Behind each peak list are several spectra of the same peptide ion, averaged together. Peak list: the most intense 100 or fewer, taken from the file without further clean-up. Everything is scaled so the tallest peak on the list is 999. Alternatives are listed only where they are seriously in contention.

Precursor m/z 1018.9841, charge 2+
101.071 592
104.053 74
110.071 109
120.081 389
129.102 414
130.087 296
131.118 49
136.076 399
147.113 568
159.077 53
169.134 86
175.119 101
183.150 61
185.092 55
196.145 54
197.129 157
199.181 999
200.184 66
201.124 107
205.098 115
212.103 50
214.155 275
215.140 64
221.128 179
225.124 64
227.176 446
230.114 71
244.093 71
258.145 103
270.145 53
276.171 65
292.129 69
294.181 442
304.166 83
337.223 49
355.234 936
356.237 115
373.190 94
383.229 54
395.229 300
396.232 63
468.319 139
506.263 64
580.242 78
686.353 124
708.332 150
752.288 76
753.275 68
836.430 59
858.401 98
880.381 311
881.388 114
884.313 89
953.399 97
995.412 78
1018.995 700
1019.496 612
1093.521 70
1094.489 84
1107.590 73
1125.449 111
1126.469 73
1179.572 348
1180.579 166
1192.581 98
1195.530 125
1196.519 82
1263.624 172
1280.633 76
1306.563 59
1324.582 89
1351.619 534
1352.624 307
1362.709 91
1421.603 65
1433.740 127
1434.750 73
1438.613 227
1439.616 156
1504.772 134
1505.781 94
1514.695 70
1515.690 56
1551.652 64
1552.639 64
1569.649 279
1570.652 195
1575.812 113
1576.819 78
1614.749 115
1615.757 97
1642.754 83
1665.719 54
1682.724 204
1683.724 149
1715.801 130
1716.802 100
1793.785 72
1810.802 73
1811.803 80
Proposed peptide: LIQLMNETVDGDYQTFK, carrying a sodium ion in place of a proton (+21.982 Da) at an undetermined site - 99%
Peak identities:
y1: 147.11
y2: 294.18
y3: 395.23
y5: 686.35
y7: 858.40
y8: 995.41
y9: 1094.49
y10: 1195.53
y11: 1324.58
y12: 1438.61
y13: 1569.65
y14: 1682.72
y15: 1810.80
b2: 227.18
b3: 355.23
b4: 468.32
b10: 1179.57
b12: 1351.62
b13: 1514.70
b14: 1642.75
y1-18: 129.10
y1-17: 130.09
y2-18: 276.17
y4-17: 506.26
y11-18: 1306.56
y13-18: 1551.65
y14-17: 1665.72
y15-17: 1793.79
b3-18: 337.22
a2: 199.18
a14: 1614.75
prec(2+): 1019.00
int(TV): 201.12
int(QT-18): 212.10
int(QT): 230.11
int(NE): 244.09
int(YQ): 292.13
int(QLM): 373.19
Q immonium: 101.07
M immonium: 104.05
F immonium: 120.08
Y immonium: 136.08
a2+i: 200.18
b3+i: 356.24
y3+i: 396.23
prec(2+)+i: 1019.50
b10+i: 1180.58
y10+i: 1196.52
b12+i: 1352.62
y12+i: 1439.62
b13+i: 1515.69
y13-18+i: 1552.64
y13+i: 1570.65
a14+i: 1615.76
y14+i: 1683.72
y15+i: 1811.80

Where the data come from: The sample analysed here came from Escherichia coli. The technique used to fragment the peptides was HCD.